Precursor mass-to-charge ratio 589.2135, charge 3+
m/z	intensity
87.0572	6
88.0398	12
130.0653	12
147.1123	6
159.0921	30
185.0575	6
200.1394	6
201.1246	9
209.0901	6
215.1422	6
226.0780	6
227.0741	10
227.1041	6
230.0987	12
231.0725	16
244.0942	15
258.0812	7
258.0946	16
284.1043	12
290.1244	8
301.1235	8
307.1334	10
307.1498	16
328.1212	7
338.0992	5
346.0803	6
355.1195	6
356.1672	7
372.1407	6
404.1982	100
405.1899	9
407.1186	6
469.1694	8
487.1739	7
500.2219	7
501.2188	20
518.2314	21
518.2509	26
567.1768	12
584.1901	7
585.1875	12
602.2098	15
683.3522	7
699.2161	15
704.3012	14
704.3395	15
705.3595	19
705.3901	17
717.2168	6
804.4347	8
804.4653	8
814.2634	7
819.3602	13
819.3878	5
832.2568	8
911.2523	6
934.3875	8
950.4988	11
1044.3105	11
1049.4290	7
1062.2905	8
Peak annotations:
147.11	y1
404.20	y3
518.23	y4
819.36	y6
934.39	y7
244.09	b2
487.17	b4
602.21	b5
832.26	b7
501.22	y4-NH3
226.08	b2-H2O
355.12	b3-H2O
469.17	b4-H2O
584.19	b5-H2O
585.19	b5-NH3
699.22	b6-H2O
814.26	b7-H2O
1044.31	b9-H2O
87.06	Imm-N
88.04	Imm-D
159.09	Imm-W
Assignment: QDENDDDDDWNPC[+57.0215]K
Confidence in the match: 99%
Error: +1.0 ppm
Bonds covered: 8 of 13
Taxon: Homo sapiens
Neutral mass: 1764.619 Da
Residues whose order the peaks leave open: Q1-D2, E3-N4, D9-W10, P12-C13

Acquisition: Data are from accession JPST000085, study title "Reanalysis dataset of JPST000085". This one is from Homo sapiens. Deep single-shot proteome profiling of a human induced pluripotent stem cell line using a two-meter monolithic silica C18 capillary column without prefractionation. There are no experimental groups; runs appear to be repeated analyses of three samples. Experimental condition: strain: 585A1 induced pluripotent stem cell line; material: cells. The digesting enzyme was trypsin. Spectra from TripleTOF 5600.